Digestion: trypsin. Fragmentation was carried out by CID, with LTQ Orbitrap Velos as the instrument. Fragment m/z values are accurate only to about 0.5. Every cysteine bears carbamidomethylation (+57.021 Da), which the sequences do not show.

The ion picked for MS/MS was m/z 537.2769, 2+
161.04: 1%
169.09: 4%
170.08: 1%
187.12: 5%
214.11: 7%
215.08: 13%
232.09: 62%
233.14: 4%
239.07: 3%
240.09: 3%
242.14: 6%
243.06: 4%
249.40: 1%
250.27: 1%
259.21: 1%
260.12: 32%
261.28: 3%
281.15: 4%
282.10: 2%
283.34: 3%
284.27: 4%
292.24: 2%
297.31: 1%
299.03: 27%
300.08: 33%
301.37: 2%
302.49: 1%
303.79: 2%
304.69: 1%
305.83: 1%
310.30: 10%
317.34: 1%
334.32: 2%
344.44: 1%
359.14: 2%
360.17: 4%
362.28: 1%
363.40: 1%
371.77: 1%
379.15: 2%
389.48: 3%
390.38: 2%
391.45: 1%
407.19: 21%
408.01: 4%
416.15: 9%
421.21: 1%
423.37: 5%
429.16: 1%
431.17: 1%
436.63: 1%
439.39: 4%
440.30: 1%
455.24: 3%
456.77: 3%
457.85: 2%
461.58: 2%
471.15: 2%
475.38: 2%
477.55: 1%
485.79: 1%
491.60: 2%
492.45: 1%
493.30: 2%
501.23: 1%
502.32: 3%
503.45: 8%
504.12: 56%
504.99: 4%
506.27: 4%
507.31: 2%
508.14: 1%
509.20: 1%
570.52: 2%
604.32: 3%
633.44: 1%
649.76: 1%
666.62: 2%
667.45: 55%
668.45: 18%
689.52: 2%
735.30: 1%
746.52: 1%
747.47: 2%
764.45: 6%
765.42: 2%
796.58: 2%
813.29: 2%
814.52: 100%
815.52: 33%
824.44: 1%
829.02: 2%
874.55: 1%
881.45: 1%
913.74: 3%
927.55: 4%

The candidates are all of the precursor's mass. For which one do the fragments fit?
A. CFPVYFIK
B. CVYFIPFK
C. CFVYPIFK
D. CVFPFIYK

D fits best.

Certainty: secure, 99%
Fragment assignments:
mz,ion
814.52,y(6)
232.09,a(2)
667.45,y(5)
815.52,y(6) 13C
260.12,b(2)
407.19,b(3)
668.45,y(5) 13C
310.30,y(2)
242.14,b(2)-H2O
764.45,b(6)
423.37,y(3)
927.55,b(7)
408.01,b(3) 13C
292.24,y(2)-H2O
765.42,b(6) 13C